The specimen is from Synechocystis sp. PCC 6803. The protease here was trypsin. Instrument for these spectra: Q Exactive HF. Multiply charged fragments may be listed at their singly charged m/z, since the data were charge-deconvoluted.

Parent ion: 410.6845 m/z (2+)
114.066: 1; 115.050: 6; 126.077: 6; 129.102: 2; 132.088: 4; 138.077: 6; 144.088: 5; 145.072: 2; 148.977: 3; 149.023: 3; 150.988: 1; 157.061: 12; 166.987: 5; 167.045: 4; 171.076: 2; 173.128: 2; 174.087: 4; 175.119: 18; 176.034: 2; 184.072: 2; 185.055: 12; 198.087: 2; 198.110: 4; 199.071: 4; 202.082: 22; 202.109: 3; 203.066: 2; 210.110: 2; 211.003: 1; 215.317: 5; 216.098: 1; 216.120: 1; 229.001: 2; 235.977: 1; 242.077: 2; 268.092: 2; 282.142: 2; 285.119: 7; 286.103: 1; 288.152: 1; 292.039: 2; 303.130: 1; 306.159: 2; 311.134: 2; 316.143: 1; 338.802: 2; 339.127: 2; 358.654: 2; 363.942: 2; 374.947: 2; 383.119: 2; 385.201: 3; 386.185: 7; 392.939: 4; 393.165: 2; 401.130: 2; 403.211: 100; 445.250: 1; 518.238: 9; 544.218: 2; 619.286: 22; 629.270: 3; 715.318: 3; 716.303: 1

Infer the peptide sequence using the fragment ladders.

With m/z 410.6845 and charge 2+, the precursor has a neutral mass of 819.354 Da.

Series: y; read from: C-terminus; start: water plus a proton (19.018):
y1 175.119: +156.101 = R
y2 306.159: +131.040 = M
y3 403.211: +97.052 = P
y4 518.238: +115.027 = D
y5 619.286: +101.048 = T
Step from the last y ion to MH+: 201.08 = a gap that may be N + S (this step gives no order)

In the b series, reading runs from the N-terminus and begins at a proton (1.007):
b2 202.082: +201.075 = a gap that may be N + S (this step gives no order)
b3 303.130: +101.048 = T

These steps get as far as <gap 201.075>TDPMR, leaving the gaps open.

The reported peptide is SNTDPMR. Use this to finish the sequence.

Gap 201.075 -> SN (201.075)
Whole peptide: calculated 819.355 Da, measured 819.354.

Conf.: 0.99
Identified fragments: a2 = 174.087; y1 = 175.119; b2-H2O = 184.072; b2-NH3 = 185.055; internal NT-H2O = 198.087; b2 = 202.082; internal NT = 216.098; b3-H2O = 285.119; b3-NH3 = 286.103; b3 = 303.130; y2 = 306.159; y6-NH3++ = 358.654; y3-H2O = 385.201; y3-NH3 = 386.185; b4-NH3 = 401.130; y3 = 403.211; y4 = 518.238; y5 = 619.286; y6-H2O = 715.318; y6-NH3 = 716.303